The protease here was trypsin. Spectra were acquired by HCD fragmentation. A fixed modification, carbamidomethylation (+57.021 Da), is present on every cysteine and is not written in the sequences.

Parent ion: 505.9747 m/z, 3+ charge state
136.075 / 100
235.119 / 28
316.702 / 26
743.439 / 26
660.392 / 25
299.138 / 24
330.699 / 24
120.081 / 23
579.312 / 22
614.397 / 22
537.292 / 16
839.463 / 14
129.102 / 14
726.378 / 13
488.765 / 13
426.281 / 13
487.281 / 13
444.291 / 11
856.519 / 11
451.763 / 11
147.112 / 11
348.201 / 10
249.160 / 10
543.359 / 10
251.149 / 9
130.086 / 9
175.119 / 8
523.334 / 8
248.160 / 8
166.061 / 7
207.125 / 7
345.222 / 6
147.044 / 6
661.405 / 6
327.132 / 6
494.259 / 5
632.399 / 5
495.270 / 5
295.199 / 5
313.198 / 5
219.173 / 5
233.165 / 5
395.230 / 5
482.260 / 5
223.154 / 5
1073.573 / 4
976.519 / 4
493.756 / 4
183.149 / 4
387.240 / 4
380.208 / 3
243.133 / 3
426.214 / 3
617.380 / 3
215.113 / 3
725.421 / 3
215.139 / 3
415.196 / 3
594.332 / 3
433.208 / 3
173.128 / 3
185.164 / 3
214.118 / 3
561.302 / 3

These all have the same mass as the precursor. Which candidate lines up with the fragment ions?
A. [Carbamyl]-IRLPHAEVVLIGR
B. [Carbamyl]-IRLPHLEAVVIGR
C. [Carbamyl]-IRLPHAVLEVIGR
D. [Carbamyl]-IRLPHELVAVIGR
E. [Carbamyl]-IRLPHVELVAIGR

B, [Carbamyl]-IRLPHLEAVVIGR. The number of matched b and y ions is 8 for A, 15 for B, 9 for C, 12 for D and 8 for E.

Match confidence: near certain
Labelled peaks: a1 129.102; y1 175.119; y2-NH3 215.113; b2 313.198; b5^2 330.699; y3 345.222; int. LPH 348.201; b6^2 387.240; b3 426.281; y4 444.291; b7^2 451.763; b8^2 487.281; b4 523.334; y5 543.359; y6 614.397; a5 632.399; b5 660.392; y7-H2O 725.421; y7 743.439; y8 856.519